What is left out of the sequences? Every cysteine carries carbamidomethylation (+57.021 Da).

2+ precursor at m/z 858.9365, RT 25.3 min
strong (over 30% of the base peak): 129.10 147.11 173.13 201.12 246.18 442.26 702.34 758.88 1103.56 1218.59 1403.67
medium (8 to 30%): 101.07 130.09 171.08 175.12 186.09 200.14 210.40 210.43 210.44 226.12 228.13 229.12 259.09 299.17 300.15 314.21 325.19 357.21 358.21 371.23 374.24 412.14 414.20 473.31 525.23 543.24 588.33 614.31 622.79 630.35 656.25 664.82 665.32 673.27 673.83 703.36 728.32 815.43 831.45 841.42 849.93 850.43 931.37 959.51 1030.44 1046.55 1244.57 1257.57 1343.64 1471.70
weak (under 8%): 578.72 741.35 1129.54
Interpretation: SLLGQDGSQKDDVQVK
Confidence in the match: firm, 99%
Competing matches: n/a
Mods: none; Molecular formula: C71H121N21O28; Error: -6.1 ppm; Matched intensity: 79%; Bond coverage: 15 of 15; Termini: one end was not made by the enzyme; Residues whose order the peaks leave open: none
Fragment annotation: 101.07 (Q immonium); 129.10 (y1-H2O); 130.09 (y1-NH3); 147.11 (y1); 173.13 (a2); 186.09 (int(GQ)); 200.14 (int(VQ-CO)); 201.12 (b2); 228.13 (int(VQ)); 246.18 (y2); 299.17 (int(LGQ)); 314.21 (b3); 357.21 (y3-NH3); 371.23 (b4); 374.24 (y3); 414.20 (int(LGQD)); 473.31 (y4); 588.33 (y5); 614.31 (b6); 622.79 (b12²⁺); 664.82 (y12-H2O²⁺); 665.32 (y12-NH3²⁺); 673.83 (y12²⁺); 702.34 (y13²⁺); 703.36 (y6); 758.88 (y14²⁺); 815.43 (y15²⁺); 831.45 (y7); 849.93 (prec-H2O²⁺); 850.43 (prec-NH3²⁺); 959.51 (y8); 1046.55 (y9); 1103.56 (y10); 1129.54 (b11); 1218.59 (y11); 1244.57 (b12); 1343.64 (b13); 1403.67 (y13); 1471.70 (b14)

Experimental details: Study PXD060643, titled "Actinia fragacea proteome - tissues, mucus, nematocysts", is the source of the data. Taxonomy: Actinia fragacea. Recorded for this sample: extract: SDT buffer protein extract, trypsin digest. Digested with trypsin. These are HCD spectra acquired on Q Exactive HF.